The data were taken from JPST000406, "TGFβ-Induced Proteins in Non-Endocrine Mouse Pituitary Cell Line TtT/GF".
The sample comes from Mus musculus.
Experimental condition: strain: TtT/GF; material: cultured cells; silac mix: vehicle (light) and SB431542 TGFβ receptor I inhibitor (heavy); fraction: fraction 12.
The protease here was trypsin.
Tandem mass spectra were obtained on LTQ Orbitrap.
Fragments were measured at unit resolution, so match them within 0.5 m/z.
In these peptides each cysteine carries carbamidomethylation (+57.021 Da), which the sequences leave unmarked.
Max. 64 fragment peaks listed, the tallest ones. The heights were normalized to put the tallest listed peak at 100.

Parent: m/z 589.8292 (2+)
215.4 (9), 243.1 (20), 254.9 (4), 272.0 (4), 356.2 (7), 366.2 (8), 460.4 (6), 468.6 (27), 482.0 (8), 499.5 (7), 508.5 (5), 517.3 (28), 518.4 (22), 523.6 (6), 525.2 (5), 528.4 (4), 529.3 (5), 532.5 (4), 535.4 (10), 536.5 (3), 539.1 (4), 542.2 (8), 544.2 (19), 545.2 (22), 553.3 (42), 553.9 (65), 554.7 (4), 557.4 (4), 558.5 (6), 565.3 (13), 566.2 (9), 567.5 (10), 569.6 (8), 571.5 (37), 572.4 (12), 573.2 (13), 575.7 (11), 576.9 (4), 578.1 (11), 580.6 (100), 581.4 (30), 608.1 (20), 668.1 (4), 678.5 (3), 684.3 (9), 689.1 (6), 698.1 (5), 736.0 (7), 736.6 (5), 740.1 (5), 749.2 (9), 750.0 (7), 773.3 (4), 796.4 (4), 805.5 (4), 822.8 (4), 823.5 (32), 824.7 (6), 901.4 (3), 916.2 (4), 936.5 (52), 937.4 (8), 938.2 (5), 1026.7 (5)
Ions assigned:
y3	366.2
y7	823.5
y8	936.5
y8^2+	468.6
b2	243.1
b3	356.2
b5	571.5
y7-H2O	805.5
b5-H2O	553.3
b7-NH3	796.4
prec-H2O^2+	580.6
b5 isotope	572.4
y8 isotope	937.4
Shortlist:
  LELSQNQNVK[Label:13C(6)] (99%)
Mods: a heavy SILAC label on K10; Chemical formula: C43[13C]6H85N15O18; Calculated monoisotopic mass: 1177.6398 Da; Mass error: +3.4 ppm; Bonds covered: 4 of 9; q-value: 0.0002; Protein match: Transferrin receptor protein 1 (Tfrc, Q62351); Position in protein: 367-376; Species: Mus musculus; Precursor neutral mass: 1177.644 Da; Residues the ladder does not order: L1-E2, S4-Q5, N6-Q7, N8-K10